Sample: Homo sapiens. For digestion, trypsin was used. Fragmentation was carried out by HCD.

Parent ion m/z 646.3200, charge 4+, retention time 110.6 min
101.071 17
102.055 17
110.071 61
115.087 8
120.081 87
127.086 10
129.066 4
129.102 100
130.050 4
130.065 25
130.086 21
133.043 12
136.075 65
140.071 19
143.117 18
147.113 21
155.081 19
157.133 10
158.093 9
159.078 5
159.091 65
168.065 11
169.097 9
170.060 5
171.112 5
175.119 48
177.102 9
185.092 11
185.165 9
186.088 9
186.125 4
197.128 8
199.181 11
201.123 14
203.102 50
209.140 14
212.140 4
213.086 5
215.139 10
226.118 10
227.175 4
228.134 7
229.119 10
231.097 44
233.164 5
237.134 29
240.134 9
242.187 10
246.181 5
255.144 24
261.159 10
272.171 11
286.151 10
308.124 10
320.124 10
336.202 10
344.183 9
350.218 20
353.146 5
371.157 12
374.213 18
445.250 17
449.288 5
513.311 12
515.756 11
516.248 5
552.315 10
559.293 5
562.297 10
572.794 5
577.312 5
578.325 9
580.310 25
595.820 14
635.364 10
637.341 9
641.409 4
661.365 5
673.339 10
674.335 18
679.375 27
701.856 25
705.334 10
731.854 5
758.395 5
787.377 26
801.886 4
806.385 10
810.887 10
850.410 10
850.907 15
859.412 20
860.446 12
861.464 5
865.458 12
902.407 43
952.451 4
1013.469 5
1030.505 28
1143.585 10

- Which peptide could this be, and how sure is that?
  TEIVHVWPGTDGFLKDNNNAAQR
Reliability: 90%

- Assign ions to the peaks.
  {"immonium Q": 101.071, "immonium E": 102.055, "immonium H": 110.071, "immonium F": 120.081, "int(PG-CO)": 127.086, "int(PG)": 155.081, "y1-NH3": 158.093, "immonium W": 159.091, "y1": 175.119, "int(NA)": 186.088, "a2": 203.102, "int(VH-CO)": 209.140, "b2-H2O": 213.086, "b2": 231.097, "int(FL-CO)": 233.164, "int(VH)": 237.134, "int(LK)": 242.187, "int(FL)": 261.159, "y2-NH3": 286.151, "int(DGF)": 320.124, "int(VHV)": 336.202, "b3": 344.183, "int(IVH)": 350.218, "int(PGTD)": 371.157, "y3": 374.213, "y4": 445.250, "int(IVHV)": 449.288, "y9²⁺": 515.756, "a5": 552.315, "y5": 559.293, "b5-H2O": 562.297, "b5": 580.310, "b6-H2O": 661.365, "y6": 673.339, "y12²⁺": 674.335, "b6": 679.375, "y13²⁺": 731.854, "y7": 787.377, "y15-H2O²⁺": 801.886, "y15²⁺": 810.887, "y16-H2O²⁺": 850.410, "y16-NH3²⁺": 850.907, "y16²⁺": 859.412, "b7": 865.458, "y8": 902.407, "y17²⁺": 952.451, "y9-NH3": 1013.469, "y9": 1030.505, "y10": 1143.585}

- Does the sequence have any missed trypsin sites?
  Yes; the enzyme missed 1, after K15.

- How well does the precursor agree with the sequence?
  Calculation gives m/z 646.3241, hence an error of -6.4 ppm.

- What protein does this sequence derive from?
  Zinc finger FYVE domain-containing protein 1 (ZFYVE1, Q9HBF4), residues 537 to 559.

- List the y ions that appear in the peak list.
  y1, y3, y4, y5, y6, y7, y8, y9, y10, y12, y13, y15, y16 and y17.